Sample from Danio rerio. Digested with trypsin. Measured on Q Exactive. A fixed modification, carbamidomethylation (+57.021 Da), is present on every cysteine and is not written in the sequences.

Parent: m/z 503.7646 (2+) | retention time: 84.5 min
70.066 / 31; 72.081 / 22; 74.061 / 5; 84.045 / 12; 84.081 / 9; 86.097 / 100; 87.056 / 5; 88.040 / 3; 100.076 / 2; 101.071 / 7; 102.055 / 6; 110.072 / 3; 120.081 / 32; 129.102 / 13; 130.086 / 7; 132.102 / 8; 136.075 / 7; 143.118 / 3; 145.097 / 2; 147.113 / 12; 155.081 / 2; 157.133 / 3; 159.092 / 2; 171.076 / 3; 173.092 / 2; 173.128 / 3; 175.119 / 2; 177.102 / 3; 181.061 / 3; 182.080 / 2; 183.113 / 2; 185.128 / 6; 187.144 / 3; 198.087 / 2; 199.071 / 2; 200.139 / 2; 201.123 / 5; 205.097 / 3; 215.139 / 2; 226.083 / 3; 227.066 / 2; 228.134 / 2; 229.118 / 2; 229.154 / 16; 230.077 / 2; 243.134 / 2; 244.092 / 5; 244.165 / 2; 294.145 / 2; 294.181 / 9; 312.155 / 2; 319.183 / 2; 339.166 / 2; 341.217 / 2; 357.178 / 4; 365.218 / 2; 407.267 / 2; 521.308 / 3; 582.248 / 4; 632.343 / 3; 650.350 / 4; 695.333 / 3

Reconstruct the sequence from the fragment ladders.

Precursor neutral mass is 1005.515 Da (m/z 503.7646, charge state 2+).

Take water plus a proton (19.018) as the start and read the y series from the C-terminus:
y1 147.113: +128.095 = K
y2 294.181: +147.068 = F
y3 407.267: +113.086 = L/I
y4 521.308: +114.041 = N
y5 650.350: +129.042 = E
Between the last y ion and the whole peptide (MH+): 356.17 = a stretch of undetermined residues

b ladder as read from the N-terminus, with a proton (1.007) as the base:
b2 244.092: +243.085 = a mass that would fit D + Q, or E + N, or G + W
b3 357.178: +113.086 = L/I

Together the steps give (243.085 Da)LENLFK, with each open stretch written as its mass. Any L could be I.

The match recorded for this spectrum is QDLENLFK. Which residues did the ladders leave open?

QD weighs 243.086, for the gap of 243.085.
Its calculated mass is 1005.513 Da, and the precursor gives 1005.515.

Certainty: secure, 99%
Peak identities:
84.045 → imm. E-H2O
84.081 → imm. K-NH3
86.097 → imm. L/I
87.056 → imm. N
88.040 → imm. D
101.071 → a1
102.055 → imm. E
120.081 → imm. F
129.102 → y1-H2O
130.086 → y1-NH3
147.113 → y1
200.139 → internal-NL-CO
201.123 → internal-DL-CO
215.139 → internal-LE-CO
226.083 → b2-H2O
227.066 → b2-NH3
228.134 → internal-NL
229.118 → internal-DL
243.134 → internal-LE
244.092 → b2
294.181 → y2
339.166 → b3-H2O
357.178 → b3
407.267 → y3
521.308 → y4
582.248 → b5-H2O
632.343 → y5-H2O
650.350 → y5
695.333 → b6-H2O